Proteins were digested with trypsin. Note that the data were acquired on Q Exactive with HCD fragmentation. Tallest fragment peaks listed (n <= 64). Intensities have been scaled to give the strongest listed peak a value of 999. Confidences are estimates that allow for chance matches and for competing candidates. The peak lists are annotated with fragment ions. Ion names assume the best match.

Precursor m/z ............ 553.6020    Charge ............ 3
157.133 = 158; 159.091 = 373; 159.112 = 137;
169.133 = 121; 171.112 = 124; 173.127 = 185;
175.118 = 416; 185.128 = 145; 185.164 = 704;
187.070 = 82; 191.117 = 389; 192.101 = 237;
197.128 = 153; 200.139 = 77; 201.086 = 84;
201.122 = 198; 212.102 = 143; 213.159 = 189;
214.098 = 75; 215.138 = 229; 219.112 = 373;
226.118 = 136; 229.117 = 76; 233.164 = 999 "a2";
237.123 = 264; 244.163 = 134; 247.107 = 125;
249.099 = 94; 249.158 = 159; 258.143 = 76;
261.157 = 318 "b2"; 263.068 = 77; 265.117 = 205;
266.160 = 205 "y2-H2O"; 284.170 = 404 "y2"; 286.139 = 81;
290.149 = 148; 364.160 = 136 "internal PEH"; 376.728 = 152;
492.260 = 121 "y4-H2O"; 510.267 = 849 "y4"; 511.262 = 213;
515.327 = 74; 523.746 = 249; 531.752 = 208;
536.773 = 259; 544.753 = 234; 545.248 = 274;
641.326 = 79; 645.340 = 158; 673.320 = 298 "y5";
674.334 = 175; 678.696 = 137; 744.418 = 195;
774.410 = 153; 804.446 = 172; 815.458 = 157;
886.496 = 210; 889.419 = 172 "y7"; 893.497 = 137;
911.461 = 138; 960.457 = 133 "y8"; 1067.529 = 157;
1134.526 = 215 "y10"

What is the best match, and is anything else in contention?
FLYTSSACIYPEHK
Match confidence: 99%

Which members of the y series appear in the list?
y2, y4, y5, y7, y8 and y10.